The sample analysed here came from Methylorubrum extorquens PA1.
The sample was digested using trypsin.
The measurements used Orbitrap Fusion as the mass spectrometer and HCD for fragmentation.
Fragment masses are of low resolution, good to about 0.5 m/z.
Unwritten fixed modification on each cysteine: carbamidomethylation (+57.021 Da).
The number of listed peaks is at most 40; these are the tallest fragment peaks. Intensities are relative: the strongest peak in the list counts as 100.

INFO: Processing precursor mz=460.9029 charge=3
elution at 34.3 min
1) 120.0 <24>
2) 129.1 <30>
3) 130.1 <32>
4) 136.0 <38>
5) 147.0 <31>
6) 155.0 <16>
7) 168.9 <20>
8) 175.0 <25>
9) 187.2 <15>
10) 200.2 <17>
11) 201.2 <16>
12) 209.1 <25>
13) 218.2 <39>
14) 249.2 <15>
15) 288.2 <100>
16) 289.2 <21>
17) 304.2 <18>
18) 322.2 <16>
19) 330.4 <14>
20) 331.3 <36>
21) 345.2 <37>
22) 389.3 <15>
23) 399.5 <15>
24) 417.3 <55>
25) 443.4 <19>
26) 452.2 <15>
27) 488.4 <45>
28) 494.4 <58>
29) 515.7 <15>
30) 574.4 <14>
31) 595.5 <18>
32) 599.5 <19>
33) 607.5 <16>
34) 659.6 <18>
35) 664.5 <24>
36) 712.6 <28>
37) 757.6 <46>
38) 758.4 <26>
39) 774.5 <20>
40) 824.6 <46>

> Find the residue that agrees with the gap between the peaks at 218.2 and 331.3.
For a gap of 113.1, the match is leucine or isoleucine (L/I), with residue mass 113.1.

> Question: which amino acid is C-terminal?
Residue: lysine (K).

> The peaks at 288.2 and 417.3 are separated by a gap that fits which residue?
A residue mass of 129.0, that of glutamate (E), matches the observed gap of 129.1.

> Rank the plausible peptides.
RMEANGDIYLAK, 0.99

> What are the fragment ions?
147.0 is y1, 218.2 is y2, 331.3 is y3, 494.4 is y4, 607.5 is y5, 288.2 is b2, 417.3 is b3, 209.1 is b3^2, 488.4 is b4, 330.4 is b6^2, 774.5 is b7, 389.3 is a3, 129.1 is a1 or y1-18, 200.2 is y2-18 or b3-18^2, 136.0 is imm. Y

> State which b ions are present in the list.
b2, b3, b4, b6 and b7.

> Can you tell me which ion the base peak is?
The peak at m/z 288.2 belongs to b2, i.e. the first 2 residues (RM), charge 1+.